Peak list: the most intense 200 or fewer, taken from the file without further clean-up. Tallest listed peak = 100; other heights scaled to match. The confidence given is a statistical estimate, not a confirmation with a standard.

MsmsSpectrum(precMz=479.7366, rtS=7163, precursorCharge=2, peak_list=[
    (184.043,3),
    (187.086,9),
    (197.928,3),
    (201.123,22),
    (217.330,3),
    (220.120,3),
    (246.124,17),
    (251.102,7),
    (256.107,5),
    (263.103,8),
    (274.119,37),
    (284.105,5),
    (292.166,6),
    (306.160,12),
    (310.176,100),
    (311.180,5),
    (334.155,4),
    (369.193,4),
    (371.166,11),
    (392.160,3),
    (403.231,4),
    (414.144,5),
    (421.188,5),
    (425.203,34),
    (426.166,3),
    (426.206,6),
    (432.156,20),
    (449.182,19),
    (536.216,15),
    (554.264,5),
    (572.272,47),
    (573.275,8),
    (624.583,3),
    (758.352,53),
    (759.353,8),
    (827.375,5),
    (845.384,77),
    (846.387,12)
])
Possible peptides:
1. LSWFDYK 99%
Modified residues: none
Chemical formula: C48H63N9O12
Matched intensity: 89%
Cleavages seen: 5 of 6
Taxon: Chlorobaculum tepidum
Observed mass: 957.459 Da
Residues the ladder does not order: Y6-K7
Peaks accounted for: 201.123 is b2 | 246.124 is internal SW-CO | 256.107 is internal SW-H2O | 263.103 is internal FD | 274.119 is internal SW | 292.166 is y2-H2O | 306.160 is internal WF-CO | 310.176 is y2 | 311.180 is y2 iso1 | 334.155 is internal WF | 369.193 is b3-H2O | 371.166 is y5-NH3^2 | 421.188 is internal SWF | 425.203 is y3 | 426.166 is internal FDY | 426.206 is y3 iso1 | 449.182 is internal WFD | 536.216 is internal SWFD | 554.264 is y4-H2O | 572.272 is y4 | 573.275 is y4 iso1 | 758.352 is y5 | 759.353 is y5 iso1 | 827.375 is y6-H2O | 845.384 is y6 | 846.387 is y6 iso1

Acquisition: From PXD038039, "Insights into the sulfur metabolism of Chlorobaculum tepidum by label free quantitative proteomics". Sample from Chlorobaculum tepidum TLS. Sample details: material: whole cell lysate; time: 40 hours post incubation. The proteins underwent trypsin digestion. Which fragmentation method? HCD.